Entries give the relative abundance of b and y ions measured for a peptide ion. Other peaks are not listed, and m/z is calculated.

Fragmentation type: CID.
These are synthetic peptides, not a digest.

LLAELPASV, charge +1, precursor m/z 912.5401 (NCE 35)
276.155 ... 1 <y3> | 298.213 ... 1 <b3> | 373.208 ... 100 <y4>
427.255 ... 26 <b4> | 486.292 ... 20 <y5> | 540.339 ... 61 <b5>
615.335 ... 4 <y6> | 637.392 ... 7 <b6> | 686.372 ... 10 <y7>
708.429 ... 33 <b7> | 795.461 ... 62 <b8> | 799.456 ... 1 <y8>

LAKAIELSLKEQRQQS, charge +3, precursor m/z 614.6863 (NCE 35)
185.128 ... 1 <b2> | 234.108 ... 1 <y2> | 249.176 ... 1 <b5++>
313.223 ... 3 <b3> | 362.167 ... 1 <y3> | 370.239 ... 1 <b7++>
384.261 ... 11 <b4> | 388.188 ... 1 <y6++> | 452.236 ... 7 <y7++>
470.297 ... 1 <b9++> | 497.345 ... 6 <b5> | 508.778 ... 7 <y8++>
518.268 ... 7 <y4> | 534.345 ... 2 <b10++> | 552.294 ... 5 <y9++>
598.866 ... 3 <b11++> | 608.836 ... 1 <y10++> | 626.387 ... 5 <b6>
646.327 ... 11 <y5> | 662.895 ... 1 <b12++> | 673.357 ... 18 <y11++>
729.899 ... 54 <y12++> | 739.471 ... 4 <b7> | 740.946 ... 4 <b13++>
765.418 ... 100 <y13++> | 775.369 ... 18 <y6> | 804.975 ... 5 <b14++>
826.503 ... 4 <b8> | 829.465 ... 52 <y14++> | 864.984 ... 14 <y15++>
869.005 ... 1 <b15++> | 903.464 ... 6 <y7> | 939.587 ... 5 <b9>
1016.548 ... 1 <y8> | 1067.682 ... 1 <b10> | 1103.580 ... 1 <y9>
1196.725 ... 1 <b11> | 1216.664 ... 1 <y10> | 1345.707 ... 1 <y11>

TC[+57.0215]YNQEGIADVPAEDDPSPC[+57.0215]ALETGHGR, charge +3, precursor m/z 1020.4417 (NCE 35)
369.199 ... 1 <y3> | 385.201 ... 1 <y7++> | 420.720 ... 1 <y8++>
425.149 ... 1 <b3> | 426.221 ... 2 <y4> | 527.268 ... 5 <y5>
539.192 ... 1 <b4> | 549.261 ... 8 <y10++> | 592.777 ... 1 <y11++>
641.304 ... 35 <y12++> | 656.311 ... 6 <y6> | 667.250 ... 5 <b5>
698.817 ... 8 <y13++> | 756.331 ... 5 <y14++> | 769.395 ... 3 <y7>
796.293 ... 6 <b6> | 820.852 ... 4 <y15++> | 840.432 ... 3 <y8>
853.315 ... 1 <b7> | 856.371 ... 1 <y16++> | 904.897 ... 100 <y17++>
954.431 ... 36 <y18++> | 966.399 ... 10 <b8> | 1000.463 ... 2 <y9>
1011.945 ... 7 <y19++> | 1037.436 ... 3 <b9> | 1047.463 ... 55 <y20++>
1097.516 ... 3 <y10> | 1104.005 ... 10 <y21++> | 1132.516 ... 38 <y22++>
1152.463 ... 8 <b10> | 1184.548 ... 2 <y11> | 1197.037 ... 20 <y23++>
1251.531 ... 20 <b11> | 1261.067 ... 9 <y24++> | 1281.600 ... 22 <y12>
1318.088 ... 17 <y25++> | 1348.584 ... 1 <b12> | 1396.627 ... 4 <y13>
1399.620 ... 39 <y26++> | 1414.592 ... 2 <b26++> | 1419.621 ... 1 <b13>
1511.654 ... 1 <y14> | 1548.663 ... 1 <b14> | 1663.690 ... 2 <b15>
1711.734 ... 1 <y16> | 1778.717 ... 6 <b16> | 1808.787 ... 1 <y17>
1875.770 ... 1 <b17> | 1962.802 ... 1 <b18>

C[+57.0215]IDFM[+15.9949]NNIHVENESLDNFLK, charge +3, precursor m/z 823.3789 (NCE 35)
260.197 ... 1 <y2> | 261.158 ... 1 <y4++> | 274.122 ... 3 <b2>
375.213 ... 1 <y6++> | 389.149 ... 4 <b3> | 407.265 ... 1 <y3>
483.251 ... 1 <y8++> | 521.308 ... 4 <y4> | 536.217 ... 2 <b4>
540.272 ... 1 <y9++> | 581.244 ... 1 <b9++> | 630.779 ... 2 <b10++>
636.335 ... 2 <y5> | 654.328 ... 2 <y11++> | 683.253 ... 2 <b5>
695.300 ... 3 <b11++> | 722.857 ... 11 <y12++> | 749.419 ... 2 <y6>
752.321 ... 4 <b12++> | 779.399 ... 5 <y13++> | 797.296 ... 5 <b6>
836.420 ... 8 <y14++> | 836.451 ... 8 <y7> | 860.359 ... 2 <b14++>
893.442 ... 9 <y15++> | 911.339 ... 1 <b7> | 916.901 ... 2 <b15++>
965.494 ... 3 <y8> | 966.960 ... 18 <y16++> | 974.414 ... 4 <b16++>
1024.423 ... 1 <b8> | 1031.436 ... 3 <b17++> | 1040.494 ... 19 <y17++>
1079.537 ... 6 <y9> | 1098.007 ... 100 <y18++> | 1104.970 ... 1 <b18++>
1154.549 ... 2 <y19++> | 1161.482 ... 3 <b9> | 1161.512 ... 3 <b19++>
1208.579 ... 3 <y10> | 1260.550 ... 1 <b10> | 1307.648 ... 3 <y11>
1389.593 ... 1 <b11> | 1444.707 ... 1 <y12> | 1557.791 ... 1 <y13>
1671.834 ... 1 <y14>